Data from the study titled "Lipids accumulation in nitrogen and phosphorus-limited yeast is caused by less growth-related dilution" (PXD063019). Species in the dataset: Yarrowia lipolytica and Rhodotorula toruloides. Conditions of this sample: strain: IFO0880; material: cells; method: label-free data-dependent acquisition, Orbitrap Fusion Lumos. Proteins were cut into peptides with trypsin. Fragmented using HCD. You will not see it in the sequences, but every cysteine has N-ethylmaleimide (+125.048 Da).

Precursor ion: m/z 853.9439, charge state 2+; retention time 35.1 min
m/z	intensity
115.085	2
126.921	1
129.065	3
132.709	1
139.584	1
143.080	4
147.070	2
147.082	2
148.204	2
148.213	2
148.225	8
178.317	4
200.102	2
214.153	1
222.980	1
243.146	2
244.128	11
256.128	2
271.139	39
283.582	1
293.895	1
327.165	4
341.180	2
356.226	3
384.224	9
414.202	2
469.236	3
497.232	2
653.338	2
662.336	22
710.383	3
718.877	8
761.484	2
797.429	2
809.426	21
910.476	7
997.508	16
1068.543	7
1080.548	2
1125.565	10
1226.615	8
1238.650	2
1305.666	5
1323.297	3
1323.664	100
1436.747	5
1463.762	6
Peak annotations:
- 244.128: y2 +PQ
- 469.236: y4 +PQ
- 809.426: y7 +PSR
- 910.476: y8 +T
- 997.508: y9 +S
- 1068.543: y10 +A
- 1125.565: y11 +G
- 1226.615: y12 +T
- 1323.664: y13 +P
- 662.336: y13^2
- 1436.747: y14 +L
- 718.877: y14^2
- 143.080: b2 +AA
- 271.139: b3 +Q
- 384.224: b4 +L
- 710.383: b8
- 1238.650: b13
- 1463.762: b15 +PQ
- 129.065: y1-H2O
- 1305.666: y13-H2O
- 115.085: a2
- 243.146: a3
- 200.102: internal AQ
- 256.128: internal PTG
- 327.165: internal PTGA
Rank 1: AAQLPTGASTPSRPQPQ
Chance of being right: 99%
Other candidates: -
Mods: none; Calculated mass: 1705.8747 Da; Mass error: -0.9 ppm; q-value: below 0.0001; Protein: ATP-citrate synthase (FGENESH: predicted gene_11.31, A0A0K3CJ29); Residues: 504-520; Taxon: Rhodotorula toruloides; Neutral mass: 1705.873 Da; Peptide ends: one end was not made by the enzyme